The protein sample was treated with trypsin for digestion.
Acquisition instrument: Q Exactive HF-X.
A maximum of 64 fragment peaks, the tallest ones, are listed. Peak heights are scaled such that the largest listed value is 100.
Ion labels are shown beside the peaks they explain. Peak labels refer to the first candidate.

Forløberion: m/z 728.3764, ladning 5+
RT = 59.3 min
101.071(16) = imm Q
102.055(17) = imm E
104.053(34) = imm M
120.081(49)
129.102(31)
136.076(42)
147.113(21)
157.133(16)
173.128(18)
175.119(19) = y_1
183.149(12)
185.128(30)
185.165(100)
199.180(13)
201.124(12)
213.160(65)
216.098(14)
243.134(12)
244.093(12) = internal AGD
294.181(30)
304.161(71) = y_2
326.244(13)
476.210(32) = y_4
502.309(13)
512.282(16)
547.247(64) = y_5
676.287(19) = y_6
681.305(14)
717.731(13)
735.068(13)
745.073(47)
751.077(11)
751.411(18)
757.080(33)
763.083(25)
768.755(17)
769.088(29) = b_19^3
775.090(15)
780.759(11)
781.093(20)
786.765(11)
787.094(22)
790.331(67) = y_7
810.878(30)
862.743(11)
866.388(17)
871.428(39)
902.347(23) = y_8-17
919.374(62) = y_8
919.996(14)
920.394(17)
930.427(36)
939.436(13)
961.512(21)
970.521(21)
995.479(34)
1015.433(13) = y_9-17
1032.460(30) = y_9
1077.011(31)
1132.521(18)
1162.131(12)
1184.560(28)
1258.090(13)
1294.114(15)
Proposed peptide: ITK[Hex]TILQMSLDHHIVTPLTAMVIENEAGDER
Conf.: 0.35